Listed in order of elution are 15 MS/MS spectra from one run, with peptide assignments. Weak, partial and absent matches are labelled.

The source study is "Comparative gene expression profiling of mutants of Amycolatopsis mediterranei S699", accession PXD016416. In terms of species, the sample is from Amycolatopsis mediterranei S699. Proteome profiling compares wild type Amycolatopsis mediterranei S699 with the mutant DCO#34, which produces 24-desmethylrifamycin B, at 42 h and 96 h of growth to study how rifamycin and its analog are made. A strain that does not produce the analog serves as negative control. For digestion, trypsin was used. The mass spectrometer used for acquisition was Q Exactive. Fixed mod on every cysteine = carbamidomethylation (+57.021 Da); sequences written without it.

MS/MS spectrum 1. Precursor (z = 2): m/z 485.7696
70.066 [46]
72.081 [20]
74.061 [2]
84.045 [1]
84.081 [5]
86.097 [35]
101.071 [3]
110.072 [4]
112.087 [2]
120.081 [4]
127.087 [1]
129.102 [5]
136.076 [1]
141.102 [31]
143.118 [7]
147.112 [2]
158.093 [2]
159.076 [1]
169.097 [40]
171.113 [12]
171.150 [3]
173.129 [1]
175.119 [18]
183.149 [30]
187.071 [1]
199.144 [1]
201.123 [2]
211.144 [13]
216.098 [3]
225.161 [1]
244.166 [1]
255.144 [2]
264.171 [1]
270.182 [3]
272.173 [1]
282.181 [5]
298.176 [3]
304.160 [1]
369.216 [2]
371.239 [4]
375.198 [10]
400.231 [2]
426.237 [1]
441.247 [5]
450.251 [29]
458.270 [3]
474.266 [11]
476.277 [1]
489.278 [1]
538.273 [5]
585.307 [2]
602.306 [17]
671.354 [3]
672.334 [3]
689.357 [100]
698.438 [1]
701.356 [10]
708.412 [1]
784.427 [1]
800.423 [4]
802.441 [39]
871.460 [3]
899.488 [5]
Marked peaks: {"y1+ +R": 175.119, "y2+ +E": 304.160, "y3+ +A": 375.198, "y4+ +V": 474.266, "y6+ +SQ": 689.357, "y7+ +I": 802.441, "y8+ +P": 899.488, "y8++": 450.251, "b2+ +AP": 169.097, "b3+ +I": 282.181, "b4+ +S": 369.216, "y1-NH3+": 158.093, "y6-NH3+": 672.334, "y7-H2O+": 784.427, "y8-H2O++": 441.247, "b3-H2O+": 264.171, "a2+": 141.102, "int IS-CO": 173.129, "int PI-CO": 183.149, "int IS": 201.123, "int PI": 211.144, "int SQ": 216.098, "int PIS": 298.176, "int PISQ": 426.237, "imm(P)": 70.066, "imm(V)": 72.081, "imm(E-H2O)": 84.045, "imm(L/I)": 86.097, "imm(Q)": 101.071, "imm(R-NH3)": 112.087}
Leading candidate: APISQVAER 99%
PTMs: none
Share of listed intensity explained: 80%
Source protein: TetR family transcriptional regulator (RAM_06840, A0A9R0NSJ4)
Stretches of unproven order: none
Another precursor seems to contribute: VAVVDSGAPR, 2+, precursor 485.77. Ions: b2+ 171.113, b3+ 270.182, y2+ 272.173, y4+ 400.231, y7+ 701.356, y8+ 800.423, y9+ 871.460

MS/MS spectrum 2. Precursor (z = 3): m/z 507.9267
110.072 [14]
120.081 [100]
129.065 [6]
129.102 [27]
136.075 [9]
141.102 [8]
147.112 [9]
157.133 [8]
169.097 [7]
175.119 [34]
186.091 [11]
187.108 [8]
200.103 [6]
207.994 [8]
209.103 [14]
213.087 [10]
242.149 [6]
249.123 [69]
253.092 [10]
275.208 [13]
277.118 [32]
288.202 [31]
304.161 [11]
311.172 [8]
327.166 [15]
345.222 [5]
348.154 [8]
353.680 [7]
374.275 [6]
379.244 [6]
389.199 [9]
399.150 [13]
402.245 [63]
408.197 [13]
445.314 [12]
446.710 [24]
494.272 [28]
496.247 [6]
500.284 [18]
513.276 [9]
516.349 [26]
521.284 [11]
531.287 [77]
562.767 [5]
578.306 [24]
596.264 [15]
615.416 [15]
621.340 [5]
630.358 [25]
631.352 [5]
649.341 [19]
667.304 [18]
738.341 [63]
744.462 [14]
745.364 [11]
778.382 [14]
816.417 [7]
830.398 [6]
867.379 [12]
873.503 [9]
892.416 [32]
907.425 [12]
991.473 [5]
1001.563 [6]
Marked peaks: {"y1+ +R": 175.119, "y3+ +AV": 345.222, "y4+ +G": 402.245, "y5+ +E": 531.287, "y6+ +V": 630.358, "y8+ +AD": 816.417, "b3+ +KLH": 379.244, "b4+ +D": 494.272, "b6++ +PD": 353.680, "b7++ +A": 389.199, "b8+ +D": 892.416, "b8++": 446.710, "b9+ +V": 991.473, "b9++": 496.247, "y5-H2O+": 513.276, "int DPDA": 399.150, "imm(H)": 110.072}
Leading candidate: KLHDPDADVEGAVR 99%
PTMs: none
Share of listed intensity explained: 32%
Source protein: Proteasome subunit beta (prcB, A0A9R0NZH1)
Stretches of unproven order: K1-H3, P5-D6, A12-V13
Another precursor seems to contribute: AHGAALGAEEVAAVKK, 3+, precursor 507.95. Ions: y1+ 147.112, b2+ 209.103, y2+ 275.208, y3+ 374.275, b5+ 408.197, y4+ 445.314, y5+ 516.349, b6+ 521.284, b7+ 578.306, y6+ 615.416, b8+ 649.341, y7+ 744.462, b9+ 778.382, y8+ 873.503, b10+ 907.425, y10+ 1001.563

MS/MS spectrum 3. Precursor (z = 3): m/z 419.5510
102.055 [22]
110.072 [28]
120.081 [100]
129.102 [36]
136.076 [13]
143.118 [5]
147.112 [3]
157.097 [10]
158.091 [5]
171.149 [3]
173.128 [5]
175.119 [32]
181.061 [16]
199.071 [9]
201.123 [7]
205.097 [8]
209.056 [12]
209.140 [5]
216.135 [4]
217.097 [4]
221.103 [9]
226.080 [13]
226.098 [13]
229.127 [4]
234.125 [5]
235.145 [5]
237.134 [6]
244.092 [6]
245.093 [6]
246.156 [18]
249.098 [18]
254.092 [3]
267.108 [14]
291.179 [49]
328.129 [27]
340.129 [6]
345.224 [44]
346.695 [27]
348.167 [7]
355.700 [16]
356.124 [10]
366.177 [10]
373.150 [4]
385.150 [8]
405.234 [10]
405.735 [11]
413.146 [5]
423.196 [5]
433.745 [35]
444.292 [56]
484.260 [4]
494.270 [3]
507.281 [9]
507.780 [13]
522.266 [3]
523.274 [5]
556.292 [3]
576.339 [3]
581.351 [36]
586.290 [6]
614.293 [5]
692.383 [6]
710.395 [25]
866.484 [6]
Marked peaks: {"y1+ +R": 175.119, "y2+ +A": 246.156, "y3+ +V": 345.224, "y4+ +V": 444.292, "y5+ +H": 581.351, "y5++": 291.179, "y6+ +E": 710.395, "y6++": 355.700, "y7++ +V": 405.234, "y8+ +G": 866.484, "y8++": 433.745, "y9++ +F": 507.281, "b2+ +EN": 244.092, "y1-NH3+": 158.091, "y2-NH3+": 229.127, "y6-H2O+": 692.383, "y6-H2O++": 346.695, "b2-H2O+": 226.080, "b3-H2O+": 373.150, "a1+": 102.055, "int GV-CO": 129.102, "int GV": 157.097, "int FG": 205.097, "int HV-CO": 209.140, "int HV": 237.134, "int EH-H2O": 249.098, "int EH": 267.108, "int VEH-H2O": 348.167, "int VEH": 366.177, "int GVEH": 423.196, "imm(H)": 110.072, "imm(F)": 120.081}
Leading candidate: ENFGVEHVVAR 99%
PTMs: none
Share of listed intensity explained: 74%
Source protein: Trk system potassium uptake protein TrkA (RAM_13275, A0A9R0U835)
Stretches of unproven order: E1-N2

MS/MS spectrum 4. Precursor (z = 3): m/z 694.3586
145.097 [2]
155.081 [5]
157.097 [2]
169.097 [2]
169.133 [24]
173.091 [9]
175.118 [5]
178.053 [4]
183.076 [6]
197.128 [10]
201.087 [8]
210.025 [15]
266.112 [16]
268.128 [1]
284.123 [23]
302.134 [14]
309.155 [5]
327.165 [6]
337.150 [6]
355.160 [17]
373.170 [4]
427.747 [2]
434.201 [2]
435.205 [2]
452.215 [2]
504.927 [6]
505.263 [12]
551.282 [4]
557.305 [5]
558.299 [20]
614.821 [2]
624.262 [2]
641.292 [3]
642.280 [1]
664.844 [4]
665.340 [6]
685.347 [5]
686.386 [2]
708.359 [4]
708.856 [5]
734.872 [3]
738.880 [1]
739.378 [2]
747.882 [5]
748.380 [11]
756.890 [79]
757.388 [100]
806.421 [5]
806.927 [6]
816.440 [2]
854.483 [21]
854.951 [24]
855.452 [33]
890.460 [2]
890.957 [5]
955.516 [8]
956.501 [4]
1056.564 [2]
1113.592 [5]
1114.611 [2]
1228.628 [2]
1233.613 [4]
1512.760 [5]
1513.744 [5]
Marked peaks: {"y1+ +R": 175.118, "y6+": 558.299, "y7+ +K": 686.386, "y9+ +PA": 854.483, "y9++": 427.747, "y10+ +T": 955.516, "y11+ +T": 1056.564, "y12+ +G": 1113.592, "y12++": 557.305, "y14++ +TN": 664.844, "y15++ +S": 708.359, "y16+ +P": 1512.760, "y16++": 756.890, "y17++ +V": 806.421, "y18++ +P": 854.951, "y19++ +A": 890.460, "b2+ +EA": 201.087, "b3+ +T": 302.134, "b4+ +A": 373.170, "y16-H2O++": 747.882, "y16-NH3++": 748.380, "b2-H2O+": 183.076, "b3-H2O+": 284.123, "b4-H2O+": 355.160, "b5-H2O+": 452.215, "b6-H2O+": 551.282, "a2+": 173.091, "int AP": 169.097, "int PV-CO": 169.133, "int PV": 197.128, "y14++ isotope": 665.340, "y15++ isotope": 708.856, "y16++ isotope": 757.388, "y17++ isotope": 806.927, "y18++ isotope": 855.452}
Leading candidate: EATAPVPSTNGTTPAKPAGASR 99%
PTMs: none
Share of listed intensity explained: 79%
Source protein: Uncharacterized protein (RAM_00120, A0A9R0U4C7)
Stretches of unproven order: E1-A2, T9-N10, P14-A15, P17-S21

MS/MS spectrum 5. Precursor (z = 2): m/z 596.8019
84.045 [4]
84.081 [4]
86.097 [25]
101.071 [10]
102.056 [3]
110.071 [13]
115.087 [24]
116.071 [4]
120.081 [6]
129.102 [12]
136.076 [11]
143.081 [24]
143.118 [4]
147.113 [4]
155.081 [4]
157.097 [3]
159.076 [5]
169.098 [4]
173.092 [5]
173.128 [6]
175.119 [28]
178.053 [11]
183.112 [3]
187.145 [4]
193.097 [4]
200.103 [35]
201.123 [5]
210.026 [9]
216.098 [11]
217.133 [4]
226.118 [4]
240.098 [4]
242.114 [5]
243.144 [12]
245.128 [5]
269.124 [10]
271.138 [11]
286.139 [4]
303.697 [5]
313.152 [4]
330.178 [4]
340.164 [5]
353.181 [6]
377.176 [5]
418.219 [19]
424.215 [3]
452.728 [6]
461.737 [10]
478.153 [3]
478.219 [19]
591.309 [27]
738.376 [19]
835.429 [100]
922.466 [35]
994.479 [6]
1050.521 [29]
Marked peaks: {"y1+ +R": 175.119, "y3+ +SD": 377.176, "y4+ +T": 478.219, "y5+ +L": 591.309, "y6+ +F": 738.376, "y7+ +P": 835.429, "y7++": 418.219, "y8+ +S": 922.466, "y8++": 461.737, "y10+ +GA": 1050.521, "b2+ +AA": 143.081, "b3+ +G": 200.103, "b4+ +A": 271.138, "y8-H2O++": 452.728, "b5-H2O+": 340.164, "a2+": 115.087, "a4+": 243.144, "int AS": 159.076, "int GAS": 216.098, "int PF-CO": 217.133, "int PF": 245.128, "int GASP": 313.152, "imm(L/I)": 86.097, "imm(F)": 120.081}
Leading candidate: AAGASPFLTSDR 99%
PTMs: none
Share of listed intensity explained: 72%
Source protein: Aldo/keto reductase (RAM_26420, A0A9R0NZY6)
Stretches of unproven order: S10-D11

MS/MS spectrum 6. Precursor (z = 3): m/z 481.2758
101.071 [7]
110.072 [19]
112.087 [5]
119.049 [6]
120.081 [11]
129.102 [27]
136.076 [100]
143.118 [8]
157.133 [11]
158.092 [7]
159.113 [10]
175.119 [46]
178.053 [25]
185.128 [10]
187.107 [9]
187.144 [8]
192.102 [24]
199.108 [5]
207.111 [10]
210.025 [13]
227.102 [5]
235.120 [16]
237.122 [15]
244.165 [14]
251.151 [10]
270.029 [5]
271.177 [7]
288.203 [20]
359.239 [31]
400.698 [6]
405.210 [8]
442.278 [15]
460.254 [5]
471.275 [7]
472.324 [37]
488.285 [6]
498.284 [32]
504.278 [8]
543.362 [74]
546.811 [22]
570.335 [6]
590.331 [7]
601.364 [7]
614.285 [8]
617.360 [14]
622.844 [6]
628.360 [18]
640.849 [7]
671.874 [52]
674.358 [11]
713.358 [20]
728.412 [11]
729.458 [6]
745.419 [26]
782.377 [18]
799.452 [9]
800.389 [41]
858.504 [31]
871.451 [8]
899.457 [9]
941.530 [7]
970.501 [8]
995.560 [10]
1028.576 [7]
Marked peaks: {"y1+ +R": 175.119, "y2+ +L": 288.203, "y3+ +A": 359.239, "y4+ +L": 472.324, "y5+ +A": 543.362, "y7+ +SV": 729.458, "y10+ +PSD": 1028.576, "y12++ +AR": 628.360, "y13++ +S": 671.874, "b2+ +VS": 187.107, "b7+": 713.358, "b8+ +S": 800.389, "b8++": 400.698, "b9+ +V": 899.457, "b10+ +A": 970.501, "y1-NH3+": 158.092, "y2-NH3+": 271.177, "b8-H2O+": 782.377, "a2+": 159.113, "int AL-CO": 157.133, "int AL": 185.128, "imm(R-NH3)": 112.087}
Leading candidate: VSARPSDSVALALR 99%
PTMs: none
Share of listed intensity explained: 43%
Source protein: BFN domain-containing protein (RAM_25395, A0A9R0NZI2)
Stretches of unproven order: A3-R4, P5-D7
Another precursor seems to contribute: YTSPHLQLVTER, 3+, precursor 481.92. Ions: y3+ 405.210, y4+ 504.278, y5+ 617.360, y6+ 745.419, y7+ 858.504, y8+ 995.560

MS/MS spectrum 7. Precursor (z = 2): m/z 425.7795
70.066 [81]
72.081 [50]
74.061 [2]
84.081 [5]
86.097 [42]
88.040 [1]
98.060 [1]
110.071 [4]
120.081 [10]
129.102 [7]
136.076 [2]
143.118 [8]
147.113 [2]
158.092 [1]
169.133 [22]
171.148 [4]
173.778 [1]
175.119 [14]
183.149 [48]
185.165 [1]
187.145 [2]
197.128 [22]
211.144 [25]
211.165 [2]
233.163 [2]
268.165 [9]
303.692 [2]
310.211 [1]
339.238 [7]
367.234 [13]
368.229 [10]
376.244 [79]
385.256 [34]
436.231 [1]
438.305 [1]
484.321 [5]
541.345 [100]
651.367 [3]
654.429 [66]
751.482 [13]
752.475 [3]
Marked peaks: {"y1+ +R": 175.119, "y3+ +PI": 385.256, "y4+ +V": 484.321, "y5+ +G": 541.345, "y6+ +L": 654.429, "y7+ +P": 751.482, "y7++": 376.244, "b2+ +VP": 197.128, "b3+ +L": 310.211, "b4+ +G": 367.234, "y1-NH3+": 158.092, "y3-NH3+": 368.229, "a2+": 169.133, "a4+": 339.238, "int PL-CO": 183.149, "int PL": 211.144, "int PLG": 268.165, "imm(P)": 70.066, "imm(V)": 72.081, "imm(L/I)": 86.097}
Leading candidate: VPLGVPIR 99%
PTMs: none
Share of listed intensity explained: 91%
Source protein: FHA domain-containing protein (RAM_00280, A0A9R0NQ45)
Stretches of unproven order: P6-I7

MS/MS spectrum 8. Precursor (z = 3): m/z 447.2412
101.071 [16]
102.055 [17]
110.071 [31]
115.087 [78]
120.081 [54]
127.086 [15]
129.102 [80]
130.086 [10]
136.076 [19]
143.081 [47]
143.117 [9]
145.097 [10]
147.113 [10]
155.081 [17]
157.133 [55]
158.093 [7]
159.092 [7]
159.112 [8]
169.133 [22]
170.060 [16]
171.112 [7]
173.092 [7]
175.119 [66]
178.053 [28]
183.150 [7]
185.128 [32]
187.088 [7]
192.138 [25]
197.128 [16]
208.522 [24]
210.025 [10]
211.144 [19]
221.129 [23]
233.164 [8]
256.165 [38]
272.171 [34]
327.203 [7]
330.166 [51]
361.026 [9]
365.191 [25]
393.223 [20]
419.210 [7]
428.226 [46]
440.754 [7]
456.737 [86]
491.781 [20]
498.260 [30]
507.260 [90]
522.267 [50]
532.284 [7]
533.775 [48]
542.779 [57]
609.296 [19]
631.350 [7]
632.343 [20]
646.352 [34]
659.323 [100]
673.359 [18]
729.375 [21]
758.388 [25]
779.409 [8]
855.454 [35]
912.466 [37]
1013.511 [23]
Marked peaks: {"y1+ +R": 175.119, "y3+ +FA": 393.223, "y4+ +E": 522.267, "y5+ +H": 659.323, "y5++": 330.166, "y6+ +V": 758.388, "y7++ +P": 428.226, "y8+ +G": 912.466, "y8++": 456.737, "y9+ +T": 1013.511, "y9++": 507.260, "y10++ +A": 542.779, "b2+ +AA": 143.081, "b3+ +L": 256.165, "b4+ +A": 327.203, "y1-NH3+": 158.093, "y9-H2O++": 498.260, "y10-H2O++": 533.775, "a2+": 115.087, "int GP-CO": 127.086, "int AT-CO": 145.097, "int GP": 155.081, "int AL-CO": 157.133, "int PV-CO": 169.133, "int AT": 173.092, "int AL": 185.128, "int PV": 197.128, "imm(E)": 102.055, "imm(H)": 110.071, "imm(F)": 120.081}
Leading candidate: AALATGPVHEFAR 99%
PTMs: none
Share of listed intensity explained: 66%
Source protein: ABC transport system ATP-binding protein (RAM_10700, A0A9R0NU42)
Stretches of unproven order: F11-A12

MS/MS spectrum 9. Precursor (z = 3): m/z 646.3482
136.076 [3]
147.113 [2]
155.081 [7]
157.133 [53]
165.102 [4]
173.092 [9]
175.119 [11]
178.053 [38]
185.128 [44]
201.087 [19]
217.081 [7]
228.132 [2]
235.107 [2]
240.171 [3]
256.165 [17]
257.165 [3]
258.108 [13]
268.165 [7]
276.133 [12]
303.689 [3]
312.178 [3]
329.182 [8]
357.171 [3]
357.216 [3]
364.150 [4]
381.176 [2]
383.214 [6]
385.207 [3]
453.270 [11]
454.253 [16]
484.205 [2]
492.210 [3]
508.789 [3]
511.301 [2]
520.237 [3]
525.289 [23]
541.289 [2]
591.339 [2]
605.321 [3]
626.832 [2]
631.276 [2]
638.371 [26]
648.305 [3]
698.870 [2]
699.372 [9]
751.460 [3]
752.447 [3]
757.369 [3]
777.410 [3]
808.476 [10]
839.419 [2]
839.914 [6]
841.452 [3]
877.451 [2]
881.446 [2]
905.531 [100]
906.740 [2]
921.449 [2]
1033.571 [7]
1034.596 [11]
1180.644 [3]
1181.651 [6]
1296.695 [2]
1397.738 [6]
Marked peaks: {"y1+ +R": 175.119, "y2+ +H": 312.178, "y3+ +A": 383.214, "y4+ +A": 454.253, "y5+ +A": 525.289, "y6+ +L": 638.371, "y7+ +L": 751.460, "y8+ +G": 808.476, "y9+ +P": 905.531, "y9++": 453.270, "y11+ +FQ": 1180.644, "y13++ +TD": 698.870, "b2+ +AL": 185.128, "b3+ +A": 256.165, "b4+ +E": 385.207, "b6+ +GV": 541.289, "b8+ +TD": 757.369, "y10-NH3++": 508.789, "a2+": 157.133, "int PG": 155.081, "int AE-CO": 173.092, "int AE": 201.087, "int TD": 217.081, "int AEG": 258.108, "int PGL": 268.165, "int FQ": 276.133, "int TDF": 364.150, "int TDFQ": 492.210}
Leading candidate: ALAEGVTDFQPGLLAAAHR 99%
PTMs: none
Share of listed intensity explained: 72%
Source protein: Mg-protoporphyrin IX chelatase (RAM_36195, A0A9R0P3V6)
Stretches of unproven order: A1-L2, G5-V6, T7-D8, F9-Q10

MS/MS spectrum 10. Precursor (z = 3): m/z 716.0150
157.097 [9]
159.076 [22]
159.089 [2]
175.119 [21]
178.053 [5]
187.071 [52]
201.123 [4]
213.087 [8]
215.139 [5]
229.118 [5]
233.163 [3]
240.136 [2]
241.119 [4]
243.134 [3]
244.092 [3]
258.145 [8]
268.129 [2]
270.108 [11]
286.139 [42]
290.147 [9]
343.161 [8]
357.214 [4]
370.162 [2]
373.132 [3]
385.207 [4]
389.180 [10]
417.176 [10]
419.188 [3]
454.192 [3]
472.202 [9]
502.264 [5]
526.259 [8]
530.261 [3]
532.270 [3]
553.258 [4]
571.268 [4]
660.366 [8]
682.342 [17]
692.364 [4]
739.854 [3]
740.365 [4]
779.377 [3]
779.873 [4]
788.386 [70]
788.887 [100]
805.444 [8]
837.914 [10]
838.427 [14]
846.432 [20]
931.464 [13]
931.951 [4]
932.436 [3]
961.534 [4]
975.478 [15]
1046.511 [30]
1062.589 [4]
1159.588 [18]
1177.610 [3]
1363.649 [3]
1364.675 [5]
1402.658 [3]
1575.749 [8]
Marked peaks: {"y1+ +R": 175.119, "y2+ +D": 290.147, "y3+ +E": 419.188, "y4+ +L": 532.270, "y5+ +K": 660.366, "y7+ +GE": 846.432, "y8+ +E": 975.478, "y9+ +A": 1046.511, "y10+ +L": 1159.588, "y12++ +GF": 682.342, "y13++ +D": 739.854, "y14+ +P": 1575.749, "y14++": 788.386, "y15++ +V": 837.914, "b2+ +GE": 187.071, "b3+ +V": 286.139, "b4+ +G": 343.161, "b5+ +E": 472.202, "b6+ +V": 571.268, "y14-H2O++": 779.377, "y14-NH3++": 779.873, "b3-H2O+": 268.129, "b5-H2O+": 454.192, "b6-H2O+": 553.258, "a2+": 159.076, "a3+": 258.145, "int VG": 157.097, "int EV-CO": 201.123, "int PD": 213.087, "int LE-CO": 215.139, "int EV": 229.118, "int LE": 243.134, "int PDG": 270.108, "int VGEV": 385.207, "int PDGF": 417.176, "int PDGFL": 530.261, "y14++ isotope": 788.887}
Leading candidate: GEVGEVPDGFLAEGEKLEDR 99%
PTMs: none
Share of listed intensity explained: 82%
Source protein: LmbE family protein (RAM_35985, A0A9R0P3Q7)
Stretches of unproven order: G1-E2, G9-F10, G14-E15

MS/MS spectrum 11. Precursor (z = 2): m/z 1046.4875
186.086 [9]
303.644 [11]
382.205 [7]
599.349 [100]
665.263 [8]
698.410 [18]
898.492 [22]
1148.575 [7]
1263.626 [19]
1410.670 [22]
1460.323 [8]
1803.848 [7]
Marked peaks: {"y6+": 599.349, "y7+ +V": 698.410, "y9+ +AE": 898.492, "y11+ +SY": 1148.575, "y12+ +D": 1263.626, "y13+ +F": 1410.670, "b2+ +AN": 186.086, "b6-NH3+": 665.263, "int VPAN": 382.205}
Leading candidate: ANYSM(+15.99)VFDSYAEVPANVAK 90%
PTMs: oxidation on M5
Share of listed intensity explained: 89%
Source protein: Elongation factor G (fusA, A0A9R0NRC4)
Stretches of unproven order: A1-N2, Y3-V6, S9-Y10, A11-E12, P14-K19

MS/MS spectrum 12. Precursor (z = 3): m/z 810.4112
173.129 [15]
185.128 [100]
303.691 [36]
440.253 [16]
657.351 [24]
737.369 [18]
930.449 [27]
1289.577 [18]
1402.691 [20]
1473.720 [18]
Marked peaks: {"y11+": 1289.577, "y12+ +L": 1402.691, "y13+ +A": 1473.720, "y13++": 737.369, "y17++": 930.449, "b2+ +LA": 185.128}
Leading candidate: LAAGSGLADVTALEEGHLSDFLDK 60%

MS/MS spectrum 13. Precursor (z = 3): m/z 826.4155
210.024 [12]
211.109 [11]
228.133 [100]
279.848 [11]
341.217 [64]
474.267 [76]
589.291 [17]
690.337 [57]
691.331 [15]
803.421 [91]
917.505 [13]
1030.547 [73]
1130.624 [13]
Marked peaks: {"y4+": 474.267, "y5+ +D": 589.291, "y6+ +T": 690.337, "y7+ +L": 803.421, "y9+ +NL": 1030.547, "b2+ +VQ": 228.133, "b3+ +L": 341.217, "b2-NH3+": 211.109}
Leading candidate: VQLVGDDVFCTNVNLLTDGIER 90%
PTMs: only the fixed ones
Share of listed intensity explained: 89%
Source protein: Enolase (eno, A0A9R0P5Q3)
Stretches of unproven order: V1-Q2, V4-V13, N14-L15, G19-R22

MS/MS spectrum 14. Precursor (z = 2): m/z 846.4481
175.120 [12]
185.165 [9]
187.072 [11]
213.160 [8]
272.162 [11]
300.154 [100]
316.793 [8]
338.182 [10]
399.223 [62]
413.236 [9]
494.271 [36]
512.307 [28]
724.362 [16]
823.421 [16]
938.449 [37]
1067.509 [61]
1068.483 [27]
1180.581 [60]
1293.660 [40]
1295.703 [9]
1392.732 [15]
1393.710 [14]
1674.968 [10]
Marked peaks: {"y1+ +R": 175.120, "y2+ +Y": 338.182, "y4+ +GV": 494.271, "y6+ +TE": 724.362, "y7+ +V": 823.421, "y8+ +D": 938.449, "y9+ +E": 1067.509, "y10+ +L": 1180.581, "y11+ +L": 1293.660, "y12+ +V": 1392.732, "b2+ +DA": 187.072, "b3+ +I": 300.154, "b4+ +V": 399.223, "b5+ +L": 512.307, "a3+": 272.162, "int IV-CO": 185.165, "int IV": 213.160}
Leading candidate: DAIVLLEDVTEGVYR 99%
PTMs: none
Share of listed intensity explained: 87%
Source protein: Muramoyltetrapeptide carboxypeptidase (RAM_23730, A0A9R0UA10)
Stretches of unproven order: D1-A2, T10-E11, G12-V13

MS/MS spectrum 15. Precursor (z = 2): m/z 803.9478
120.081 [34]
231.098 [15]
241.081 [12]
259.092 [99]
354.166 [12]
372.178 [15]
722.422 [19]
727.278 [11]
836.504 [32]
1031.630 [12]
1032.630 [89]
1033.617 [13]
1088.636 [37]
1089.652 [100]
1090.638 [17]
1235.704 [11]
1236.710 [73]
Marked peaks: {"y6+": 722.422, "y9+ +PVL": 1031.630, "y10+ +G": 1088.636, "y11+ +F": 1235.704, "b2+ +EE": 259.092, "b3+ +I": 372.178, "b2-H2O+": 241.081, "b3-H2O+": 354.166, "a2+": 231.098, "imm(F)": 120.081}
Leading candidate: EEIFGPVLSVLTFR 90%
PTMs: none
Share of listed intensity explained: 44%
Source protein: NAD-dependent aldehyde dehydrogenase (RAM_04495, A0A9R0NRR8)
Stretches of unproven order: P6-L8, S9-R14